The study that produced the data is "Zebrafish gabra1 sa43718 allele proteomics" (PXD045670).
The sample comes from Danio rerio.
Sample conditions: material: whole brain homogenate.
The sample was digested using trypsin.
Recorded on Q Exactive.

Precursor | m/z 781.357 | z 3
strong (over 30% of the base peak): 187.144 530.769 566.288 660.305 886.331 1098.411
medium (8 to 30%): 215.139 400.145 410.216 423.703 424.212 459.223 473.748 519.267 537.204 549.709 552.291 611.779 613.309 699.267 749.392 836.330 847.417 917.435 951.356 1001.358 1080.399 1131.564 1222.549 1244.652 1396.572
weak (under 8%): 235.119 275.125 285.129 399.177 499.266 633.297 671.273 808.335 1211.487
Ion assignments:
* 187.144 = a(2)
* 215.139 = b(2)
* 235.119 = internal PH
* 275.125 = internal HH
* 399.177 = internal FHN
* 400.145 = y(3)
* 424.212 = b(7)++
* 473.748 = b(8)++
* 499.266 = b(4)
* 519.267 = internal PHVNA
* 530.769 = b(9)++
* 537.204 = y(4)
* 549.709 = y(9)++
* 566.288 = b(10)++
* 613.309 = b(5)
* 699.267 = internal PDGYEH
* 808.335 = y(14)-NH3++
* 847.417 = b(7)
* 886.331 = y(7)
* 1001.358 = y(8)
* 1080.399 = y(9)-H2O
* 1098.411 = y(9)
* 1131.564 = b(10)
* 1211.487 = y(10)
* 1244.652 = b(11)
* 1396.572 = y(12)
Best hit: TLFHNPHVNALPDGYEHHDE
Probability correct: 99%
PTMs: none; Molecular formula: C104H144N30O33; Share of listed intensity explained: 71%; Protein: Cytochrome c oxidase subunit 6A1, mitochondrial isoform X1 (cox6a1, A0AC58G6A6); Location: 141-160; Precursor neutral mass: 2341.049 Da; Residues whose order the peaks leave open: T1-L2, F3-H4, P6-H7, G14-E16, H18-E20